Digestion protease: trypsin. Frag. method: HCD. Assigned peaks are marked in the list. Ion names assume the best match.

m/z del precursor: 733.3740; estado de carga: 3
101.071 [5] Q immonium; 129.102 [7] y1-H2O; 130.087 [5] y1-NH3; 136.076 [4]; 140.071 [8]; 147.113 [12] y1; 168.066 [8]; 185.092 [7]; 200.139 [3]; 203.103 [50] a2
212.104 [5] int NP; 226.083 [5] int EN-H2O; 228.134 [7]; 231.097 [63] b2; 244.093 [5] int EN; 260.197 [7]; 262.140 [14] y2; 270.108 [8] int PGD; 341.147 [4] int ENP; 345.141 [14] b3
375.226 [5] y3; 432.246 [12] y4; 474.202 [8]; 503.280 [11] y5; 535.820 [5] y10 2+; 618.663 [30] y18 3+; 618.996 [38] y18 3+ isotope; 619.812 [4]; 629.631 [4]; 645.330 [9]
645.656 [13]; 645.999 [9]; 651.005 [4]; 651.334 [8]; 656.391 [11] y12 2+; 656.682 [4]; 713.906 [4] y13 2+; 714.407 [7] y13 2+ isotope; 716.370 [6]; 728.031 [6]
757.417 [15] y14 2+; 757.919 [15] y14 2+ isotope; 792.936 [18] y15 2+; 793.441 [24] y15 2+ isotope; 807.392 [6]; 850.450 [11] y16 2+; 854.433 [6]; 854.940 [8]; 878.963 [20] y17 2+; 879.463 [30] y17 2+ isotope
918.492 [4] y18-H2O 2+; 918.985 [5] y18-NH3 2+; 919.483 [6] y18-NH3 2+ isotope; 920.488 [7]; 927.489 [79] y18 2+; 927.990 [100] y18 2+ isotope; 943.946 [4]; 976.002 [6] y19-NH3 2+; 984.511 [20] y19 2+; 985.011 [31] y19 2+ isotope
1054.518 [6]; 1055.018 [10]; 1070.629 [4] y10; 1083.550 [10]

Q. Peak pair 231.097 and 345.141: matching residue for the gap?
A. The interval measures 114.044 and matches asparagine (N), residue mass 114.043.

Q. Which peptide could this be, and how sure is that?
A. TENPGDASDLQGRQLLAGLDK - very strong